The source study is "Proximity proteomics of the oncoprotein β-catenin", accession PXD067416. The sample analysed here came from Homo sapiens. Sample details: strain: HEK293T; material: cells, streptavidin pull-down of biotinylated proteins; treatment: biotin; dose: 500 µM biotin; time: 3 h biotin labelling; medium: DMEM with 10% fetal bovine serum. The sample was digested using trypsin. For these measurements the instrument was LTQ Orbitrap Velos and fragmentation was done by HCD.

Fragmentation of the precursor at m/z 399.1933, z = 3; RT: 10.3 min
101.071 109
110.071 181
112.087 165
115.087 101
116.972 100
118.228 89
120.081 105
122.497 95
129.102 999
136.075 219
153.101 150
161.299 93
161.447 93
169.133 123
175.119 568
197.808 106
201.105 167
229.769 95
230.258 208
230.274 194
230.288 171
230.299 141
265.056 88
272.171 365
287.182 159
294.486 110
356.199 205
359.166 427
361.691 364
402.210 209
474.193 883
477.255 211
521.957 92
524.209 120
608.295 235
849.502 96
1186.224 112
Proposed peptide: DSRDPMYRR (90%)
Calculated mass: 1194.5564 Da | Share of listed intensity explained: 39% | Protein match: Nuclear receptor coactivator 5 (NCOA5, Q9HCD5) | Protein positions: 115-123 | Protein's organism: Homo sapiens | Neutral mass: 1194.558 Da | Order not fixed by the main ion series: D1-R3, P5-R8
Assignments:
m/z 474.193: b4
m/z 175.119: y1
m/z 359.166: b3
m/z 361.691: y5^2
m/z 608.295: y4-NH3
m/z 136.075: imm(Y)
m/z 477.255: y3-NH3
m/z 112.087: imm(R-NH3)